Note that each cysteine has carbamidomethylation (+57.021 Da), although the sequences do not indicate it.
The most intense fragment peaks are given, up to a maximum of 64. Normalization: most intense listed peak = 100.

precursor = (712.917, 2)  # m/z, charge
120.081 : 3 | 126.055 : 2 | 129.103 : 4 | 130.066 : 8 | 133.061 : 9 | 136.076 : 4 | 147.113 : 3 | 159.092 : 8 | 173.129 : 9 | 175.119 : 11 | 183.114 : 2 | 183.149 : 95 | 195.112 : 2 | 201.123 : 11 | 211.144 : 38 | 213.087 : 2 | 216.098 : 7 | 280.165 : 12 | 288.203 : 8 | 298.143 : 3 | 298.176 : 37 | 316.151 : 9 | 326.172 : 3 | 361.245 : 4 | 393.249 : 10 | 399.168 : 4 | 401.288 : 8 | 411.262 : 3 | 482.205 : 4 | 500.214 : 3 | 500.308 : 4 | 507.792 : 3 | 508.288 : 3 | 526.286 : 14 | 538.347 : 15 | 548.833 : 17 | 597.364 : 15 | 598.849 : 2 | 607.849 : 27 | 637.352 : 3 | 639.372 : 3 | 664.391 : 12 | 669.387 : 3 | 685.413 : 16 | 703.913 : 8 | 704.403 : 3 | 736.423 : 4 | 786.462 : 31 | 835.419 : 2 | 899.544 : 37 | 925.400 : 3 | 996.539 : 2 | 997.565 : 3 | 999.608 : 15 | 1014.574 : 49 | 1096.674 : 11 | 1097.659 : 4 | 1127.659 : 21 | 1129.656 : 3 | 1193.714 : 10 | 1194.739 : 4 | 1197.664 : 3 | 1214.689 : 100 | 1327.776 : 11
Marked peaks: y10 1214.689, a2 183.149, y8 1014.574, b2 211.144, b3 298.176, y7 899.544, y6 786.462, y10++ 607.849, y9 1127.659, y5 685.413, y4 538.347, b5 526.286, b3-H2O 280.165, y11++ 664.391, y11 1327.776, internal IS 201.123, y1 175.119, b4-H2O 393.249, internal SLD 316.151, internal IS-CO 173.129, precursor-H2O++ 703.913, y3 401.288, y2 288.203, precursor-NH3++ 704.403, b4 411.262, b6 639.372, y10-NH3 1197.664, y8++ 507.792, immonium F 120.081, y10-H2O++ 598.849, internal IS-H2O 183.114
Putative peptide: PISLDLTFHLLR, 99%
Molecular formula: C67H109N17O17; Share of listed intensity explained: 77%; Cleavages seen: 11 of 11; Residues the ladder does not order: none

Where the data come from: Derived from Homo sapiens. The spectra were recorded with HCD fragmentation.